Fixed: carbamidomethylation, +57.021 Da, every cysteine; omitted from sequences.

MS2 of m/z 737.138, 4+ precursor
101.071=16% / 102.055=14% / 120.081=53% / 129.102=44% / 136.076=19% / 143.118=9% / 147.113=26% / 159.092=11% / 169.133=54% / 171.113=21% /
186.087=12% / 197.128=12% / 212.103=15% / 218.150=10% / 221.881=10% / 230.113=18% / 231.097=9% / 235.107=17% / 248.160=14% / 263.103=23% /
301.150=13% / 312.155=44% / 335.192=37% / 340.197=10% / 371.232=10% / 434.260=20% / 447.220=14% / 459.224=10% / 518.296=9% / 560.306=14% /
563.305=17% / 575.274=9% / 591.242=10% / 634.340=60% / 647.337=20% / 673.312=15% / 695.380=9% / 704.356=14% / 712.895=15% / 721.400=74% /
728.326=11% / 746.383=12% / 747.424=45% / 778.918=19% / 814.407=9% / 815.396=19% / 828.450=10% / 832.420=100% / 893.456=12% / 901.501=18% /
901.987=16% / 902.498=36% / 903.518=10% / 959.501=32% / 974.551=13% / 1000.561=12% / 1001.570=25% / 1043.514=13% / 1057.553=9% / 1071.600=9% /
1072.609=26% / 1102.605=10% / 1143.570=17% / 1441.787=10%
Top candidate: KIEFEGQPVDFVDPNKQNLIAEVSTK
ID confidence: 99%
Modified residues: none
Molecular formula: C132H209N33O43
Explained intensity: 74%
Bond coverage: 20 of 25
From protein: Carbamoyl-phosphate synthase [ammonia], mitochondrial (CPS1, P31327)
Organism: Homo sapiens
Annotated peaks: 101.07 (immonium Q); 102.06 (immonium E); 120.08 (immonium F); 129.10 (y_1-H2O); 147.11 (y_1); 159.09 (y_3-H2O 2+); 169.13 (int. PV-CO); 186.09 (int. GQ); 197.13 (int. PV); 212.10 (int. PN); 235.11 (int. DF-CO); 248.16 (y_2); 263.10 (int. DF); 312.16 (int. PVD); 335.19 (y_3); 340.20 (int. PNK); 371.23 (b_3); 434.26 (y_4); 459.22 (int. PVDF); 518.30 (b_4); 563.31 (y_5); 634.34 (y_6); 647.34 (b_5); 695.38 (int. PNKQNL); 704.36 (b_6); 712.90 (y_13-NH3 2+); 721.40 (y_13 2+); 747.42 (y_7); 778.92 (y_14 2+); 814.41 (b_7-H2O); 815.40 (b_7-NH3); 828.45 (y_15 2+); 832.42 (b_7); 901.99 (y_16 2+); 959.50 (y_17 2+); 974.55 (y_9); 1043.51 (b_18 2+); 1057.55 (y_19 2+); 1102.61 (y_10); 1143.57 (b_10); 1441.79 (y_13)

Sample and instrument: Sample: Homo sapiens. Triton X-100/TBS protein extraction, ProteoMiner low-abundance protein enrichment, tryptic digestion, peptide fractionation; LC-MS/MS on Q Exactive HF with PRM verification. Recorded for this sample: material: liver tissue; method: LC-MS/MS, Q Exactive HF. The fragmentation method was HCD.